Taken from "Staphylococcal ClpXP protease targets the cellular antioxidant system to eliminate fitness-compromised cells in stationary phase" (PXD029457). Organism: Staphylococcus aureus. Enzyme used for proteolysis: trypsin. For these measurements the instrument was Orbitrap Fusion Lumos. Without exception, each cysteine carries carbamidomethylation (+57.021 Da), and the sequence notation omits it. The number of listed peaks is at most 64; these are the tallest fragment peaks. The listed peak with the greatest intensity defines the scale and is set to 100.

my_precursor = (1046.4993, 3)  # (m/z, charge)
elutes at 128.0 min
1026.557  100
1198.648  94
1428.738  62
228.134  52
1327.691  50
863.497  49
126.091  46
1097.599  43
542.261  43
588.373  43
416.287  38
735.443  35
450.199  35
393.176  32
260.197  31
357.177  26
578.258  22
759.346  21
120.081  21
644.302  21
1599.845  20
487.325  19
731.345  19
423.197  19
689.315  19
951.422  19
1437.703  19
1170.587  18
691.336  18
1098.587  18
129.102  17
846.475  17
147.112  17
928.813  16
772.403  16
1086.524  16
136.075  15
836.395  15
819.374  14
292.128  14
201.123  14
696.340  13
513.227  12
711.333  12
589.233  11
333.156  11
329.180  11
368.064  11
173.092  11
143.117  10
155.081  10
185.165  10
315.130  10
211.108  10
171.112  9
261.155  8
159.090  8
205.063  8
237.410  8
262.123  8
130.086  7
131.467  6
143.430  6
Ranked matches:
- GK[Acetyl]ENAFFDPNTEM[Oxidation]GLTETAYQFTAGVLK | 0.85
- [Acetyl]-GKENAFFDPNTEM[Oxidation]GLTETAYQFTAGVLK | 0.05
These differ only in where the modification sits.
Molecular formula: C140H209N33O47S
Theoretical neutral mass: 3136.4699 Da
Share of listed intensity explained: 69%
Neutral mass: 3136.476 Da
Residues whose order the peaks leave open: G1-K2, N4-A5, P9-L15, G25-V26
Peak assignments, assuming the first: 147.112 -> y1, 260.197 -> y2, 416.287 -> y4, 487.325 -> y5, 588.373 -> y6, 735.443 -> y7, 863.497 -> y8, 1026.557 -> y9, 1097.599 -> y10, 1198.648 -> y11, 1327.691 -> y12, 1428.738 -> y13, 228.134 -> b2, 357.177 -> b3, 542.261 -> b5, 836.395 -> b7, 951.422 -> b8, 129.102 -> y1-H2O, 130.086 -> y1-NH3, 846.475 -> y8-NH3, 211.108 -> b2-NH3, 819.374 -> b7-NH3, 329.180 -> a3, 155.081 -> internal TA-H2O, 171.112 -> internal GL, 173.092 -> internal TA, 205.063 -> internal M[Oxidation]G, 292.128 -> internal YQ, 315.130 -> internal ENA, 333.156 -> internal NAF, 589.233 -> internal PNTEM[Oxidation], 120.081 -> F immonium, 126.091 -> K(ac)-NH3 immonium, 136.075 -> Y immonium, 143.117 -> K(ac) immonium